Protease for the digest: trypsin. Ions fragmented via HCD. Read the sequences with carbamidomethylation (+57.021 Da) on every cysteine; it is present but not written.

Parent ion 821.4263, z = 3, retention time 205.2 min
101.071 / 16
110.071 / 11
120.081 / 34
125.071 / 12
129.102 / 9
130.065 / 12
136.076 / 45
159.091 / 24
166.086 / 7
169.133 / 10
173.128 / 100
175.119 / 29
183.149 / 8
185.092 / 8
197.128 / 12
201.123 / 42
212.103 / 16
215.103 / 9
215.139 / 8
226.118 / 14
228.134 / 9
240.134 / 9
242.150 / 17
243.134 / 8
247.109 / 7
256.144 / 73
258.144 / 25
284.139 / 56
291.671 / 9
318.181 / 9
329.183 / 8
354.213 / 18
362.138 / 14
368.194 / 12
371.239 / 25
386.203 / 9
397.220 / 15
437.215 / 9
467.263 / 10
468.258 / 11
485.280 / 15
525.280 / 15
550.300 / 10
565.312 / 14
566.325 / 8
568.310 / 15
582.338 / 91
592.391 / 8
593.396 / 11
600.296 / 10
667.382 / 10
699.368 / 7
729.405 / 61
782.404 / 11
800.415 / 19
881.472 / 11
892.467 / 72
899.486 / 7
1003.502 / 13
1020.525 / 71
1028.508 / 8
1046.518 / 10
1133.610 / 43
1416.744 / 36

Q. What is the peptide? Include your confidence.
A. TVGAGSLVDVM(+15.99)PWLQYFPNPVR [0.99]

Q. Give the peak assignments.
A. y1 +R (175.119); y3 +PV (371.239); y4 +N (485.280); y5 +P (582.338); y5(2+) (291.671); y6 +F (729.405); y7 +Y (892.467); y8 +Q (1020.525); y9 +L (1133.610); y11 +PW (1416.744); b2 +TV (201.123); b3 +G (258.144); b4 +A (329.183); b5 +G (386.203); b9 (800.415); b10 +V (899.486); b11 +M(+15.99) (1046.518); y3-17 (354.213); y4-17 (468.258); y5-17 (565.312); y8-17 (1003.502); b3-18 (240.134); b5-18 (368.194); b7-18 (568.310); b8-18 (667.382); b10-18 (881.472); b11-18 (1028.508); a2 (173.128); PV-28 internal (169.133); PV internal (197.128); PN internal (212.103); VD internal (215.103); VGA internal (228.134); LQ internal (242.150); VM(+15.99) internal (247.109); PW-28 internal (256.144); PW internal (284.139); DVM(+15.99) internal (362.138); PWL internal (397.220); PWLQ internal (525.280); imm. Q (101.071); imm. F (120.081); imm. Y (136.076); imm. W (159.091)

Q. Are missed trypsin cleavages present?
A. No site was missed.